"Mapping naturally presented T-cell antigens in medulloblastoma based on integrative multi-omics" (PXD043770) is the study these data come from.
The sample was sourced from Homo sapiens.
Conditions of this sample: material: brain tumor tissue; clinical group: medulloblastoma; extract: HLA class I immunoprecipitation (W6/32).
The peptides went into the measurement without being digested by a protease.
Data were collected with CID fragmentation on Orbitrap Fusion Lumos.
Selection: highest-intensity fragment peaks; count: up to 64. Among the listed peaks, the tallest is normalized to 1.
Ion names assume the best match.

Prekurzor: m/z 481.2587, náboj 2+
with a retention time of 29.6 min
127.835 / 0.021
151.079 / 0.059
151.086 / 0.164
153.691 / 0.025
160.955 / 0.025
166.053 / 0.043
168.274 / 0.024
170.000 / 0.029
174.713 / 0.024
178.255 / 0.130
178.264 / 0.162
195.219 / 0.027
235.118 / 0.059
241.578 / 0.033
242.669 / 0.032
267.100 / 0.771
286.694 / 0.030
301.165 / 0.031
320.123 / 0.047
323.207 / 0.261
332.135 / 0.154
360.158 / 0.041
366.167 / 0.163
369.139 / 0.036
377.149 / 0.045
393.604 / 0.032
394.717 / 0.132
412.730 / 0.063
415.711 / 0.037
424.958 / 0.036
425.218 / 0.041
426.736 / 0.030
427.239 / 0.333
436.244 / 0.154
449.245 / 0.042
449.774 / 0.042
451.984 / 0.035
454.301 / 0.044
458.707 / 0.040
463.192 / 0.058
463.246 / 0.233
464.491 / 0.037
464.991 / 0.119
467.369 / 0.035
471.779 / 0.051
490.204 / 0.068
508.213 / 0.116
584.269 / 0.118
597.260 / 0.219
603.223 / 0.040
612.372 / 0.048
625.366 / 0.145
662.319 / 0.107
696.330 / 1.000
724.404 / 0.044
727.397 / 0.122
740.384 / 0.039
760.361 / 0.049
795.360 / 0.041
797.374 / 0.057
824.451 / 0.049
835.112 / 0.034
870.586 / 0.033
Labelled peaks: 332.135 -> b3-H2O+; 727.397 -> y7+; 508.213 -> b5+; 490.204 -> b5-H2O+; 412.730 -> y8++; 235.118 -> b2+; 824.451 -> y8+; 612.372 -> y6+; 454.301 -> y4+; 415.711 -> b8++
Leading candidate: HPDGTPPKL
Match probability: 90%
Mods: none
Intensity explained: 12%
Cleavages seen: 5 of 8
Organism: Homo sapiens
Probable co-eluting peptide: NADPQAVTM(ox), charge 2, m/z 481.72; its peaks: 166.053 -> y1+; 267.100 -> y2+; 366.167 -> y3+; 597.260 -> b6+; 662.319 -> y6+; 696.330 -> b7+; 797.374 -> b8+